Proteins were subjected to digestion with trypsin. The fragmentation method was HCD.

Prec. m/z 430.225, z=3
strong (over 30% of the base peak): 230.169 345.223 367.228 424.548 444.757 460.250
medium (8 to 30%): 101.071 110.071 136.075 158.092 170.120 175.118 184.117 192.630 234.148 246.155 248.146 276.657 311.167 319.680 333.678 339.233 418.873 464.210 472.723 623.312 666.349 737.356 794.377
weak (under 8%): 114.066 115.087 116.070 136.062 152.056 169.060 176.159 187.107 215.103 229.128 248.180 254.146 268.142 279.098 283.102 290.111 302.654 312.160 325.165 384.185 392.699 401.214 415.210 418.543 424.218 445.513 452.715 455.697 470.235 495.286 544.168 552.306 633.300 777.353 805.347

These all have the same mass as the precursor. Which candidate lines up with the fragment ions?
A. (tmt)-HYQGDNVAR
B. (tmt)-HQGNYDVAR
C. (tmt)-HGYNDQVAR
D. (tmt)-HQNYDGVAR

The answer is B.

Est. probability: 0.90
Assigned peaks:
175.12 → y1
246.16 → y2
345.22 → y3
460.25 → y4
623.31 → y5
312.16 → y5^2+
737.36 → y6
794.38 → y7
367.23 → b1
184.12 → b1^2+
495.29 → b2
248.15 → b2^2+
552.31 → b3
276.66 → b3^2+
666.35 → b4
333.68 → b4^2+
415.21 → b5^2+
472.72 → b6^2+
158.09 → y1-17
229.13 → y2-17
777.35 → y7-17
452.72 → y8-18^2+
268.14 → b3-17^2+
325.17 → b4-17^2+
464.21 → b6-17^2+
339.23 → a1
424.22 → precursor-18^3+
424.55 → precursor-17^3+
187.11 → int(DV-28)
215.10 → int(DV)
279.10 → int(YD)
101.07 → Imm-Q
110.07 → Imm-H
136.08 → Imm-Y
230.17 → tag ion